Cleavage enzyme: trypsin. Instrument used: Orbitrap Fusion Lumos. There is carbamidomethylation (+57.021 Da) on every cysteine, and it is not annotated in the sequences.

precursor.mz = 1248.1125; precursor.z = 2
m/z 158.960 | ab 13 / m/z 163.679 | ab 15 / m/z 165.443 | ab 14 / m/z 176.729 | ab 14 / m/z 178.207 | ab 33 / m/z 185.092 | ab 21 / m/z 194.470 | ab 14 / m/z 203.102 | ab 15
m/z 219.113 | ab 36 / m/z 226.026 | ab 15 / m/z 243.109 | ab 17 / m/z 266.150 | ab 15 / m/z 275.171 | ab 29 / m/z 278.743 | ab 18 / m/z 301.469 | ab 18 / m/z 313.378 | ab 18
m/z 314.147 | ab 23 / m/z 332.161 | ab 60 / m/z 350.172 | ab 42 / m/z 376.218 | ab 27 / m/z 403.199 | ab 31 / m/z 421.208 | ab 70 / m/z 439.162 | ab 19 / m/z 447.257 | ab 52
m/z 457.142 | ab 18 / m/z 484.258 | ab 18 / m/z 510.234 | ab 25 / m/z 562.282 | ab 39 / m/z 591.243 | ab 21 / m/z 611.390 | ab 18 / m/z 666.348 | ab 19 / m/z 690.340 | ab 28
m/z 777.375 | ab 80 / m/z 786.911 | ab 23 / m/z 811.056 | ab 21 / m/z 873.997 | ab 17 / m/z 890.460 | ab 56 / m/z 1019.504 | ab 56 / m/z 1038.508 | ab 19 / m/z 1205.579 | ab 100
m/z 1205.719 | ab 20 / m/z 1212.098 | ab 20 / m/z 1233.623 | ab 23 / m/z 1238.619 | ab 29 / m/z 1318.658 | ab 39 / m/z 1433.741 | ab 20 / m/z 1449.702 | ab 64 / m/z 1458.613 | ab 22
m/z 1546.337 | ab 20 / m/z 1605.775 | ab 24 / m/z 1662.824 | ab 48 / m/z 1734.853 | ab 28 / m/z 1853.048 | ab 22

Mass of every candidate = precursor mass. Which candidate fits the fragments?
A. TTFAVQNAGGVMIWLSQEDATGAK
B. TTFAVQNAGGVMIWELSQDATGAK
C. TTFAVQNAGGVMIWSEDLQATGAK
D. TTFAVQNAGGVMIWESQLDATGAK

Candidate B, TTFAVQNAGGVMIWELSQDATGAK.

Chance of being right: 0.99
Fragment annotation:
ion	m/z
y3	275.171
y4	376.218
y5	447.257
y6	562.282
y7	690.340
y8	777.375
y9	890.460
y10	1019.504
y11	1205.579
y12	1318.658
y13	1449.702
y16	1662.824
b2	203.102
b3	350.172
b4	421.208
b15	1605.775
b2-H2O	185.092
b3-H2O	332.161
b4-H2O	403.199
internal FA	219.113
internal QN	243.109
internal QNA	314.147